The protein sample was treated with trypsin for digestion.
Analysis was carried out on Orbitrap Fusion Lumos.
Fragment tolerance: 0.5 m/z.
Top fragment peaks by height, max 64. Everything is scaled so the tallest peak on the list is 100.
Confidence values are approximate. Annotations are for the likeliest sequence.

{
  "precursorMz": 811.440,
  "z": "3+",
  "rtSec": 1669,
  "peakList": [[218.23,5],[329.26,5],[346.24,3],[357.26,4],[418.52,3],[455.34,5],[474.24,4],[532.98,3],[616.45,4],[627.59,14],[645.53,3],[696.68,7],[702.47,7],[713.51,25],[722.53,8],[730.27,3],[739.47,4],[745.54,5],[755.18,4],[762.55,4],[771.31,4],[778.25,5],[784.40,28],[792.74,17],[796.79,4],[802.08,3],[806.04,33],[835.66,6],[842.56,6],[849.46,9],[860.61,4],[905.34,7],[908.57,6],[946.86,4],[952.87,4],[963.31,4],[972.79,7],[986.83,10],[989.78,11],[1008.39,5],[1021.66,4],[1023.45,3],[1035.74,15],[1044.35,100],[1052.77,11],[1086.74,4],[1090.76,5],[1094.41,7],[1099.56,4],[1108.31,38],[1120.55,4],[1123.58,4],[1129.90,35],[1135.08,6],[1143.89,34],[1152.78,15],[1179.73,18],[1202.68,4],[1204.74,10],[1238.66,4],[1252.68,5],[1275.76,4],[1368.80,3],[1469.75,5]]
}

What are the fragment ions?
y2 (218.23); y3 (346.24); y8 (849.46); y11++ (627.59); y12 (1368.80); y13 (1469.75); y18++ (989.78); b4 (455.34); b7 (722.53); b8 (835.66); b11 (1179.73); b14++ (792.74); b18++ (986.83); b19++ (1044.35); b20++ (1108.31); b21++ (1143.89); y3-NH3 (329.26); b16-H2O++ (860.61); y21++ or y10 (1152.78)

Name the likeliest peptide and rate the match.
KGLRPAVIQTDTFRPGAYDQAK, confident